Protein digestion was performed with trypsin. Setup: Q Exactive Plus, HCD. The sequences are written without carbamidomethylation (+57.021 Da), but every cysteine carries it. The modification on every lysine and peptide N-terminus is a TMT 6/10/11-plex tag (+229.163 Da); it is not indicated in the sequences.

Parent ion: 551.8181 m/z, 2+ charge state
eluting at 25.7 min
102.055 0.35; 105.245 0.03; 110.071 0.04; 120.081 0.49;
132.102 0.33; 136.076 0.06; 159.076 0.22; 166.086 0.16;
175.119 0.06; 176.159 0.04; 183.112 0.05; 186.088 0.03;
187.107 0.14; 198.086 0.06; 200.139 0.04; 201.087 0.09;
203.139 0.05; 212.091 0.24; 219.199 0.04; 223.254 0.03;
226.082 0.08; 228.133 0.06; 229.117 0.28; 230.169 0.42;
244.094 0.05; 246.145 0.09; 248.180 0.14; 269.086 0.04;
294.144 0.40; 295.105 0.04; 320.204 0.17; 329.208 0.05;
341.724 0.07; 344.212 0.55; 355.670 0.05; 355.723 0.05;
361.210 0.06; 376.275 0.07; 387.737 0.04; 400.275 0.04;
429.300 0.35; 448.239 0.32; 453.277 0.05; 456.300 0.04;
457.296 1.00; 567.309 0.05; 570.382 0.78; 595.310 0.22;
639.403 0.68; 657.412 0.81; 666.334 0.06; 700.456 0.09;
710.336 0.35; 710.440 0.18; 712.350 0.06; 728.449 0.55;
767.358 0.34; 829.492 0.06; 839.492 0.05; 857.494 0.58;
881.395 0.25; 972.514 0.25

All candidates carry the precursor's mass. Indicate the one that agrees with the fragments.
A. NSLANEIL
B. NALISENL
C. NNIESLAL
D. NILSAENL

(D)

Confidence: very high
Ions assigned: {"102.06": "immonium E", "132.10": "y1", "159.08": "internal SA", "201.09": "internal AE", "226.08": "internal EN-H2O", "228.13": "y2-H2O", "229.12": "y2-NH3", "230.17": "cleaved tag", "244.09": "internal EN", "246.15": "y2", "344.21": "b1", "429.30": "a2", "457.30": "b2", "570.38": "b3", "639.40": "b4-H2O", "657.41": "b4", "700.46": "a5", "710.44": "b5-H2O", "728.45": "b5", "829.49": "a6", "857.49": "b6"}